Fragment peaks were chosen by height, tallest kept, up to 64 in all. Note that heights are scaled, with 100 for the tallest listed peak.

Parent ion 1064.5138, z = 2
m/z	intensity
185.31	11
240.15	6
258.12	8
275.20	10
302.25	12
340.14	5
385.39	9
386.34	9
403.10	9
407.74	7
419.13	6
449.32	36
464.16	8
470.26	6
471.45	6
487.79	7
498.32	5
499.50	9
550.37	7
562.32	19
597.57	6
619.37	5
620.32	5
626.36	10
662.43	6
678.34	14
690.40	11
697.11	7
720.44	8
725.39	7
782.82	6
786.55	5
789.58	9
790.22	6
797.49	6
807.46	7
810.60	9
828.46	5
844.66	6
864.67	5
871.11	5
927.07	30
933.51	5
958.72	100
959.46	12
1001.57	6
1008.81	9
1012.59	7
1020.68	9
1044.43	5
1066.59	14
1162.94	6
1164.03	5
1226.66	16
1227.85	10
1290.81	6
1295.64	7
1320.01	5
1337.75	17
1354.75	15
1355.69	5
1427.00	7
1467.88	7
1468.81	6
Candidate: VIPGFM[+15.9949]IQGGGFTEQM[+15.9949]QQK
Match confidence: 98%
Mods: oxidation on M6 and oxidation on M16; Chemical formula: C93H146N24O29S2; Error: +0.1 ppm; Explained intensity: 38%; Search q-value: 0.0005; Measured neutral mass: 2127.013 Da; Stretches of unproven order: V1-I2, P3-M6, G10-T13, Q18-K19
Fragment matches: {"a2": 185.31, "y2-NH3": 258.12, "y2": 275.20, "y3-H2O": 385.39, "y3": 403.10, "y4": 550.37, "y5": 678.34, "y6": 807.46, "y17^2": 958.72, "b9": 959.46, "y11": 1226.66, "y11 M+1": 1227.85, "y12": 1354.75, "y12 M+1": 1355.69, "y13": 1467.88, "y13 M+1": 1468.81}

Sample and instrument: Digested with trypsin. The method of fragmentation was HCD. MS2 resolution: low (0.5 m/z tolerance).